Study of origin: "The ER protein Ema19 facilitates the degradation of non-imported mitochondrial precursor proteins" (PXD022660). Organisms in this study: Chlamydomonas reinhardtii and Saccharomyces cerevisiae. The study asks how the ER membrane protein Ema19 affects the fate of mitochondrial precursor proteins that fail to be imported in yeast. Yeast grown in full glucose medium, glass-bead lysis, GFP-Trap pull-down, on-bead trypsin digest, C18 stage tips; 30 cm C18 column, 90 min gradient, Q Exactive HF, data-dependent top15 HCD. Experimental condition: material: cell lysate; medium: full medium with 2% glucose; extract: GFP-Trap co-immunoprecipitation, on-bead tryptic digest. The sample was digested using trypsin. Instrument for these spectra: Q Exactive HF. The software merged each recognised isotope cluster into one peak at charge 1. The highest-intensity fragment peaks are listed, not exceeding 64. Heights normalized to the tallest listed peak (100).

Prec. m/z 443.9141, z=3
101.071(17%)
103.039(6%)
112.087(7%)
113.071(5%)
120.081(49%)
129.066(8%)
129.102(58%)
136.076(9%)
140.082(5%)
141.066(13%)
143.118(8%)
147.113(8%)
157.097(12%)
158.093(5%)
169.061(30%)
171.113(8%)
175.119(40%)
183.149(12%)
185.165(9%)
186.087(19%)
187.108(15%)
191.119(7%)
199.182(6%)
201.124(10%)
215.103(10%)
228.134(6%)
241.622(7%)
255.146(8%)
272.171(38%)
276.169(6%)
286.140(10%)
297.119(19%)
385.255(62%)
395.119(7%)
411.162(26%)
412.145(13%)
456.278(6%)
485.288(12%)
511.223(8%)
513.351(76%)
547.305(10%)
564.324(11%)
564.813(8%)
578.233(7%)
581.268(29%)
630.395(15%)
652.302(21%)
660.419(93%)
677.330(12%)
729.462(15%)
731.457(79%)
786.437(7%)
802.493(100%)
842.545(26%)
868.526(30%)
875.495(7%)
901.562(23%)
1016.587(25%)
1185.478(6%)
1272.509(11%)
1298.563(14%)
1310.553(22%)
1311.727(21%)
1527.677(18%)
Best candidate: QGQDVAAFKLPR
Match confidence: 0.99
Alternative assignments: none close
Molecular formula: C59H96N18O17; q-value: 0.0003; Source protein: eIF-2-alpha kinase activator GCN1 (GCN1, P33892); Residues: 2195-2206; Precursor neutral mass: 1328.720 Da; Order taken from the database: Q1-G2
Assigned peaks:
m/z 802.493: y7
m/z 660.419: y5
m/z 731.457: y6
m/z 513.351: y4
m/z 385.255: y3
m/z 120.081: immonium F
m/z 175.119: y1
m/z 272.171: y2
m/z 169.061: b2-17
m/z 581.268: b6-18
m/z 411.162: b4-18
m/z 1016.587: y9
m/z 901.562: y8
m/z 652.302: b7-18
m/z 186.087: b2
m/z 297.119: b3-17
m/z 101.071: a1
m/z 187.108: internal DV-28
m/z 412.145: b4-17
m/z 215.103: internal DV
m/z 286.140: internal DVA
m/z 255.146: y2-17
m/z 143.118: internal VA-28
m/z 171.113: internal VA
m/z 112.087: immonium R-17
m/z 276.169: internal FK
m/z 158.093: a2